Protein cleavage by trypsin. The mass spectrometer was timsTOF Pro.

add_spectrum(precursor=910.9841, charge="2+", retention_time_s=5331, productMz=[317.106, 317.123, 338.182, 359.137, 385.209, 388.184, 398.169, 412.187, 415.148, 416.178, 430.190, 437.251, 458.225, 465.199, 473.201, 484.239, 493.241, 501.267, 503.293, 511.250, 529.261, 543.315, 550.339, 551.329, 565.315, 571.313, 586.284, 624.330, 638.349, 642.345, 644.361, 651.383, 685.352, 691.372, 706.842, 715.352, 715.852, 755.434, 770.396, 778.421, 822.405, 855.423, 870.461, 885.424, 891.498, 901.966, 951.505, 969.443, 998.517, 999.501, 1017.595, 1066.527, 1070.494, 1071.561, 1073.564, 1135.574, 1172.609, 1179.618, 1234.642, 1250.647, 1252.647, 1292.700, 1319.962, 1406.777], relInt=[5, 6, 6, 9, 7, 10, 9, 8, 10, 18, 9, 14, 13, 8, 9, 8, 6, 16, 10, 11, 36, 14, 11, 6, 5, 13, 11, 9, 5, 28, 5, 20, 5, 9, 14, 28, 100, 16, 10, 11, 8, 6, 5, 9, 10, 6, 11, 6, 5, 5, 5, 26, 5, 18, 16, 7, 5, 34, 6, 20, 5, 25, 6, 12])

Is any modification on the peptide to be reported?
No, there is none to report.

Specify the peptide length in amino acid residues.
Peptide length = 16 residues.

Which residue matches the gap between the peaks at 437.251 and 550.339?
A difference of 113.088 is observed; it matches leucine or isoleucine (L/I), residue mass 113.084.

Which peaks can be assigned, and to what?
338.182	y(2)+
437.251	y(3)+
550.339	y(4)+
651.383	y(5)+
951.505	y(7)+
1066.527	y(8)+
1179.618	y(9)+
1292.700	y(10)+
317.106	b(4)+
416.178	b(5)+
529.261	b(6)+
642.345	b(7)+
755.434	b(8)+
870.461	b(9)+
398.169	b(5)-H2O+
511.250	b(6)-H2O+
624.330	b(7)-H2O+
388.184	a(5)+
501.267	a(6)+
385.209	int GDVI

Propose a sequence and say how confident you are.
GSGDVILLDNWTIVYR [99%]

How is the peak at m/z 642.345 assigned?
m/z 642.345 = b(7)+; the first 7 residues (GSGDVIL), charge 1+.

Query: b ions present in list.
b4, b5, b6, b7, b8 and b9.

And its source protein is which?
Coatomer subunit zeta (EDS130_LOCUS26068, A0A814XIG4, Adineta ricciae), residues 56 to 71 (not unique: other genes encoding it, 5).

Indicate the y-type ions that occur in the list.
y2, y3, y4, y5, y7, y8, y9 and y10.